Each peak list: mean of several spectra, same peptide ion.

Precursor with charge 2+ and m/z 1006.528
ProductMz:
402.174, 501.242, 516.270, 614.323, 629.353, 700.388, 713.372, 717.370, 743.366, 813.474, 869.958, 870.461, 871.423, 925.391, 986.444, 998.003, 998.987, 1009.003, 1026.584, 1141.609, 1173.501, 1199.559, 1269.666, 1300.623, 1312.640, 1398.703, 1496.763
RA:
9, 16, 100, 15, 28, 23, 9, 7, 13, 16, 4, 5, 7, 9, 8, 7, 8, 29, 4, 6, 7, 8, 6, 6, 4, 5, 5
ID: LC[Carbamidomethyl]QVLEQDNVLALPANSK
Conf.: high, 99%
Elemental formula: C86H146N24O29S | Calculated mass: 2011.0408 Da | Matched intensity: 79% | Cleavages seen: 11 of 17
Identified fragments: 516.270 [y5+], 629.353 [y6+], 700.388 [y7+], 813.474 [y8+], 1026.584 [y10+], 1141.609 [y11+], 1269.666 [y12+], 1398.703 [y13+], 869.958 [y16++], 402.174 [b3+], 501.242 [b4+], 614.323 [b5+], 743.366 [b6+], 871.423 [b7+], 986.444 [b8+], 1199.559 [b10+], 1312.640 [b11+], 1496.763 [b13+], 998.003 [precursor-NH3++], 870.461 [y16++ isotope]

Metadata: Sample: Zea mays. Fragmentation by CID.